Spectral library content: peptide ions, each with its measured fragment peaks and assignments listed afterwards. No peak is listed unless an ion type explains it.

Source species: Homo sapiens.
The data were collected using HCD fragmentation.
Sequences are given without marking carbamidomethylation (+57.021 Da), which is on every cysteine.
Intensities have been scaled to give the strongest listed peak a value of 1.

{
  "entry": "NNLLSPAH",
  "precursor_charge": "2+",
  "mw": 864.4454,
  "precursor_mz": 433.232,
  "mz": [110.072, 156.077, 201.099, 209.104, 211.083, 212.067, 227.115, 229.094, 238.119, 256.130, 306.157, 324.167, 342.178, 393.189, 411.199, 506.276, 524.285, 637.370],
  "intensity": [0.23, 1.00, 0.04, 0.06, 0.05, 0.40, 0.20, 0.54, 0.07, 0.05, 0.05, 0.74, 0.27, 0.05, 0.49, 0.13, 0.22, 0.13],
  "assignment": ["Imm-H", "y1", "a2", "y2-H2O", "b2-H2O", "b2-NH3", "y2", "b2", "internal SPA-H2O", "internal SPA", "y3-H2O", "y3", "b3", "y4-H2O", "y4", "y5-H2O", "y5", "y6"]
}
Certainty: almost certain, 99%

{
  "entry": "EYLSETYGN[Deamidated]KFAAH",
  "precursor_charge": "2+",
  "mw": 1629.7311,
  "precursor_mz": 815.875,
  "mz": [110.072, 156.077, 227.115, 265.118, 293.113, 406.197, 475.220, 573.318, 613.278, 669.822, 670.325, 745.364, 806.872, 908.428, 1009.479, 1138.522, 1225.554, 1338.639, 1475.671],
  "intensity": [0.08, 0.73, 0.11, 0.14, 0.54, 0.11, 0.08, 0.12, 0.26, 0.29, 0.30, 0.37, 1.00, 0.14, 0.37, 0.12, 0.32, 0.11, 0.28],
  "assignment": ["Imm-H", "y1", "y2", "a2", "b2", "b3", "b4-H2O", "y5", "y11++", "y12++", "y12++ iso1", "y7", "prec-H2O++", "y8", "y9", "y10", "y11", "y12", "b13"]
}
Certainty: almost certain, 99%

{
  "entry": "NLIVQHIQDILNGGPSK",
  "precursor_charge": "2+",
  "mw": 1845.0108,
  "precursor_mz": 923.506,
  "mz": [110.071, 129.102, 200.139, 228.133, 331.196, 341.217, 365.191, 388.218, 440.285, 445.239, 559.282, 639.842, 672.369, 705.401, 753.399, 753.905, 785.440, 809.943, 818.490, 900.474, 915.003, 1011.512, 1028.534, 1061.577, 1141.623, 1174.656, 1278.675, 1389.710, 1406.727, 1505.793],
  "intensity": [0.30, 0.22, 0.64, 0.98, 0.34, 1.00, 0.16, 0.25, 0.22, 0.39, 0.38, 0.22, 0.33, 0.24, 0.18, 0.20, 0.32, 0.16, 0.23, 0.23, 0.20, 0.20, 0.47, 0.24, 0.54, 0.22, 0.61, 0.19, 0.22, 0.30],
  "assignment": ["Imm-H", "y1-H2O", "a2", "b2", "y3", "b3", "internal VQH", "y4", "b4", "y5", "y6", "y12++", "y7", "b6", "y14++", "y14++ iso1", "y8", "y15++", "b7", "y9", "prec-NH3++", "y10-NH3", "y10", "b9", "y11", "b10", "y12", "y13-NH3", "y13", "y14"]
}
Certainty: almost certain, 99%

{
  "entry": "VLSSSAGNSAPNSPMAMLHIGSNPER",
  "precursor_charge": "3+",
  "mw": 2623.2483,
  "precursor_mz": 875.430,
  "mz": [185.165, 213.160, 456.244, 545.292, 602.311, 659.311, 726.852, 770.376, 772.391, 785.378, 804.711, 856.408, 857.413, 869.424, 869.755, 909.460, 911.442, 954.953, 955.461, 1011.977, 1012.481, 1040.491, 1076.008, 1119.514, 1206.566],
  "intensity": [0.43, 0.36, 0.09, 0.14, 0.08, 0.32, 0.08, 0.13, 0.08, 0.08, 0.36, 0.09, 0.11, 0.42, 0.73, 0.09, 0.62, 0.42, 0.61, 0.24, 0.33, 1.00, 0.54, 0.28, 0.51],
  "assignment": ["a2", "b2", "b5-H2O", "b6", "b7", "y6", "y13++", "y14++", "y7", "b9-H2O", "y24+++", "b10-H2O", "b10-NH3", "prec-H2O+++", "prec-NH3+++", "y8", "y17++", "y18++", "y18++ iso1", "b21++", "b21++ iso1", "y20++", "y21++", "y22++", "y24++"]
}
Certainty: almost certain, 99%